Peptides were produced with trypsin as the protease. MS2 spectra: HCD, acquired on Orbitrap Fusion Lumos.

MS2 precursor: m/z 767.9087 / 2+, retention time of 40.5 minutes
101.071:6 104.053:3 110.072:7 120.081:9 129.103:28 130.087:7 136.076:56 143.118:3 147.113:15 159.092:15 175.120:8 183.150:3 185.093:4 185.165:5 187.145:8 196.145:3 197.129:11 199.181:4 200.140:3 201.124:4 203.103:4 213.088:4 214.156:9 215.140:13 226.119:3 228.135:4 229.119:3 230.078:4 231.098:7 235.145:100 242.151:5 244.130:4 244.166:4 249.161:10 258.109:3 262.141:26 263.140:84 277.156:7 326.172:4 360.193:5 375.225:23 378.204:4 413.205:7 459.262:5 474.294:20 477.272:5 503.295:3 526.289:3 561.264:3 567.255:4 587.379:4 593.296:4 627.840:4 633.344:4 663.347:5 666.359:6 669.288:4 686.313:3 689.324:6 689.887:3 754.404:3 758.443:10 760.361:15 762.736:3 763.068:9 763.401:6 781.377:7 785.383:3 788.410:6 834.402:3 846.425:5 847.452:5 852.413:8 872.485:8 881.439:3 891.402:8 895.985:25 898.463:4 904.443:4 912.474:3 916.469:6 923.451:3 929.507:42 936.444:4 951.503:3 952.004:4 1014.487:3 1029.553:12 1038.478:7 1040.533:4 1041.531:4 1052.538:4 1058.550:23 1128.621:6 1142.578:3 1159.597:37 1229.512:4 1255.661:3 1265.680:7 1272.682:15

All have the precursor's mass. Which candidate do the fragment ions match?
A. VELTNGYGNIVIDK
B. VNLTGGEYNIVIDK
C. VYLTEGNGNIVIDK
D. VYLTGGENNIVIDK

C, peptide VYLTEGNGNIVIDK.

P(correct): 0.99
Fragment assignments: 147.113 y1, 262.141 y2, 375.225 y3, 474.294 y4, 587.379 y5, 758.443 y7, 872.485 y8, 929.507 y9, 1058.550 y10, 1159.597 y11, 1272.682 y12, 263.140 b2, 477.272 b4, 834.402 b8, 129.103 y1-H2O, 130.087 y1-NH3, 244.130 y2-H2O, 912.474 y9-NH3, 1040.533 y10-H2O, 1041.531 y10-NH3, 627.840 y12-H2O++, 459.262 b4-H2O, 760.361 b7-NH3, 1142.578 b11-H2O, 1255.661 b12-H2O, 235.145 a2, 187.145 int LT-CO, 197.129 int LT-H2O, 200.140 int NI-CO, 201.124 int ID-CO, 203.103 int TE-CO, 213.088 int TE-H2O, 215.140 int LT, 228.135 int NI, 229.119 int ID, 231.098 int TE, 249.161 int YL-CO, 277.156 int YL, 360.193 int YLT-H2O, 378.204 int YLT, 136.076 Imm-Y